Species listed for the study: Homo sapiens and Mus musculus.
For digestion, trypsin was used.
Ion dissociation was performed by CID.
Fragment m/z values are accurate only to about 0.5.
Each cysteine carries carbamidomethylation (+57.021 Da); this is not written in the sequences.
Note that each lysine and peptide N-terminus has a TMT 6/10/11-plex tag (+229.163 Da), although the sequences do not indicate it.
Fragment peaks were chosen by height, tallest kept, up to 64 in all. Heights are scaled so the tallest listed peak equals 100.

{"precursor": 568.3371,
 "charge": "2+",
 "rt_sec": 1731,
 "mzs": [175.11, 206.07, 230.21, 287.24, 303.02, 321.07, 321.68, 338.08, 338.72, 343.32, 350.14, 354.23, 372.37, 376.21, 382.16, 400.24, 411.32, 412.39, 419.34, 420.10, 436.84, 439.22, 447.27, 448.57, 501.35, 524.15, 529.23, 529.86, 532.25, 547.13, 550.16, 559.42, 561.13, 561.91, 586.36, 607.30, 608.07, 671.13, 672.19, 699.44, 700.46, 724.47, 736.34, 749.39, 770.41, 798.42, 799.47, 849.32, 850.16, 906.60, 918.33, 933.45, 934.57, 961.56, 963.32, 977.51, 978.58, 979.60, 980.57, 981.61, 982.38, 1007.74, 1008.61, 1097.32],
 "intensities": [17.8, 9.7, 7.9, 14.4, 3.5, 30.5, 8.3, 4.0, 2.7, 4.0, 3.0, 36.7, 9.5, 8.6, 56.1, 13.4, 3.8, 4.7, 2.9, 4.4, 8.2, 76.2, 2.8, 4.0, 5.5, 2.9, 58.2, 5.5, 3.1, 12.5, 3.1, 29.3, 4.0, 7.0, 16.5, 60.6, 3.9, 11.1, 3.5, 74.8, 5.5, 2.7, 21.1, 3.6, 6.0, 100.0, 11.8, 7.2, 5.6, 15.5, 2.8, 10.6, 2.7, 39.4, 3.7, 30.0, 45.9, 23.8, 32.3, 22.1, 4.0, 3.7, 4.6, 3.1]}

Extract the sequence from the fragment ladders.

The precursor, m/z 568.3371 with charge state 2+, has neutral mass 1134.660 Da.

Reading from the C-terminal end, the y series starts at water plus a proton (19.018):
y1 175.11: +156.09 = R
y2 338.08: +162.97 = Y
y 607.30: +269.22 = possibly L/I + R
y 736.34: +129.04 = E
What is left from the last y ion to MH+: 399.33 = possibly A + V, or G + L/I, after taking off the terminal +229.16

b ions, from the N-terminus, starting at a proton (1.007):
b1 287.24: +286.23 = G with the terminal +229.16
b2 400.24: +113.00 = L/I
b3 529.23: +128.99 = E
b4 586.36: +57.13 = G
b5 699.44: +113.08 = L/I
b6 798.42: +98.98 = V
b7 961.56: +163.14 = Y
Subtracting water and the last b ion from MH+: 156.10 = R

The peptide matched here is GLEGLVYR; its mass is calculated as 1134.660 Da. Note that the steps do not separate L from I.

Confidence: 99%
Fragment ions:
175.11: y1
287.24: b1
338.08: y2
372.37: a2
382.16: b2-H2O
400.24: b2
501.35: a3
529.23: b3
559.42: parent-H2O++
586.36: b4
607.30: y5
699.44: b5
700.46: b5 iso1
736.34: y6
798.42: b6
799.47: b6 iso1
961.56: b7